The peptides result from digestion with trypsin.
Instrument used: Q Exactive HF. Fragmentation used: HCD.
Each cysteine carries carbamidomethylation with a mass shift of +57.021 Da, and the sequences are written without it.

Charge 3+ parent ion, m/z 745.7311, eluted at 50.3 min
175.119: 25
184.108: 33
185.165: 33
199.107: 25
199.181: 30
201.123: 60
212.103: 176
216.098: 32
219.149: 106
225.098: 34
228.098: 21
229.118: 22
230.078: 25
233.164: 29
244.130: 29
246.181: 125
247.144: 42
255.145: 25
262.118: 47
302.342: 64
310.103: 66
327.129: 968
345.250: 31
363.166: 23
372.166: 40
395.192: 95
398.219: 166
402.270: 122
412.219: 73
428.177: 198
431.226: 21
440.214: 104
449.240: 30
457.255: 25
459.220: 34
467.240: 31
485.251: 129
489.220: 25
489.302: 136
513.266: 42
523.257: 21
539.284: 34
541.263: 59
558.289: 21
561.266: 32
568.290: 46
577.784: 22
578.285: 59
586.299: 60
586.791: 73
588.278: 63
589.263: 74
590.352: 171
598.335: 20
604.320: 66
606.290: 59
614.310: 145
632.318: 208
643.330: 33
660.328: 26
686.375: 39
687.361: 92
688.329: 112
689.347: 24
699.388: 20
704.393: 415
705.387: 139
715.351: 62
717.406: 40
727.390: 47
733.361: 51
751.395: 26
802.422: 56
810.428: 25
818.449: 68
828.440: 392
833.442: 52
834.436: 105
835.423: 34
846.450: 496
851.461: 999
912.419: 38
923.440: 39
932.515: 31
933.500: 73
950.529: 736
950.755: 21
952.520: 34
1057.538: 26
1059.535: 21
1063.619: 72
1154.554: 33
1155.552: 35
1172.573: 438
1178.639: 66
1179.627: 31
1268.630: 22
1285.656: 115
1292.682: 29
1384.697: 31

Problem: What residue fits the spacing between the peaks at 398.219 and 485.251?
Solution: The residue matching the gap of 87.032 is serine (S), residue mass 87.032.

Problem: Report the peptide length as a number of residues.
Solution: Length: 20 residues.

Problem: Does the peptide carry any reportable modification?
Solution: No reportable modification.

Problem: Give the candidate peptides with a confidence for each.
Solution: IFHSFITPNDIVFNTSGVVK - confident

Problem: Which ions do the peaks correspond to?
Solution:
  851.461 y8+
  327.129 internal PND
  950.529 y9+
  846.450 b7+
  1172.573 b10+
  704.393 y7+
  828.440 b7-H2O+
  632.318 b5+
  428.177 internal TPND
  212.103 internal PN
  590.352 y6+
  398.219 b3+
  614.310 b5-H2O+
  489.302 y5+
  485.251 b4+
  246.181 y2+
  402.270 y4+
  1285.656 b11+
  219.149 internal VF-CO
  834.436 y8-NH3+
  440.214 internal PNDI
  687.361 y7-NH3+
  933.500 y9-NH3+
  586.791 b10++
  1063.619 y10+
  818.449 a7+
  1178.639 y11+
  604.320 a5+
  201.123 internal DI-CO
  727.390 b6-H2O+
  262.118 internal FN
  247.144 internal VF
  372.166 internal FHS
  1155.552 b10-NH3+
  539.284 internal PNDIV
  225.098 internal HS
  1154.554 b10-H2O+
  643.330 b11++
  184.108 internal PN-CO
  216.098 internal NT
  932.515 y9-H2O+
  467.240 b4-H2O+
  345.250 y3+
  449.240 internal SFIT
  244.130 internal SGV
  1292.682 y12+
  233.164 a2+
  1057.538 b9+
  199.107 internal TP
  230.078 internal ND
  457.255 a4+
  363.166 internal FNT
  229.118 internal DI
  577.784 b10-H2O++
  1268.630 b11-NH3+

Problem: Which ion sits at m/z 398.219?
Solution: Ion b3+ is the peak at m/z 398.219: the first 3 residues (IFH), charge 1+.

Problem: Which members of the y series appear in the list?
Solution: y2, y3, y4, y5, y6, y7, y8, y9, y10, y11 and y12.

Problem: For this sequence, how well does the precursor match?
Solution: Calculated m/z 745.7318 implies an error of -0.9 ppm.